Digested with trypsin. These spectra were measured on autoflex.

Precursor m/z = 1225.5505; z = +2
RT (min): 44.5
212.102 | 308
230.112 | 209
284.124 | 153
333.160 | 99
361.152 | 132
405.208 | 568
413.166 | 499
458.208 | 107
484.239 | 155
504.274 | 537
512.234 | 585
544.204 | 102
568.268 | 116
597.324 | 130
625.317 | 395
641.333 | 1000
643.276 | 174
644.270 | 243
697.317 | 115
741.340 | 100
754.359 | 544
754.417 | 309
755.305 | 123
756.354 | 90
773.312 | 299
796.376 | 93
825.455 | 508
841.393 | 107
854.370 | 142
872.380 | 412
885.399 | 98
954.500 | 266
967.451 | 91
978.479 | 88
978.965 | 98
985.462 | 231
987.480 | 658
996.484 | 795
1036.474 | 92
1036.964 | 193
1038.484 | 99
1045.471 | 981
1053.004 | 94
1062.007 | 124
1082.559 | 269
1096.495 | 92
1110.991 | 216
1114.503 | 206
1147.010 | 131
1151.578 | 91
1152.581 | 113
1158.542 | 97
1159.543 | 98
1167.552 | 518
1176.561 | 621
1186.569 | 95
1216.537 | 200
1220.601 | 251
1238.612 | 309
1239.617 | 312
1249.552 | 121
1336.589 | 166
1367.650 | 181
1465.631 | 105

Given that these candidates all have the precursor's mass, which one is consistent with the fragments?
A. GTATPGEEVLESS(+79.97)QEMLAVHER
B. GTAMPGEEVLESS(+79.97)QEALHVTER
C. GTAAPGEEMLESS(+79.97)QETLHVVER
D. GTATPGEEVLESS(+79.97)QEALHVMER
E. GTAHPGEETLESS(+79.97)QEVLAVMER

Selected: B, GTAMPGEEVLESS(+79.97)QEALHVTER.

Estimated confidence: 0.98
Annotation: 405.208 = y3; 504.274 = y4; 641.333 = y5; 754.417 = y6; 825.455 = y7; 954.500 = y8; 1082.559 = y9; 1249.552 = y10; 1336.589 = y11; 1465.631 = y12; 1045.471 = y18(2+); 1110.991 = y19(2+); 230.112 = b3; 361.152 = b4; 458.208 = b5; 644.270 = b7; 773.312 = b8; 872.380 = b9; 985.462 = b10; 1114.503 = b11; 1151.578 = y10-98; 1238.612 = y11-98; 1367.650 = y12-98; 996.484 = y18-98(2+); 1036.474 = y18-18(2+); 1036.964 = y18-17(2+); 1062.007 = y19-98(2+); 212.102 = b3-18; 755.305 = b8-18; 854.370 = b9-18; 967.451 = b10-18; 1096.495 = b11-18; 333.160 = a4; 1176.561 = precursor-98(2+); 1216.537 = precursor-18(2+); 284.124 = PGE internal; 413.166 = PGEE internal; 512.234 = PGEEV internal; 625.317 = PGEEVL internal; 1152.581 = y10-98+i; 1239.617 = y11-98+i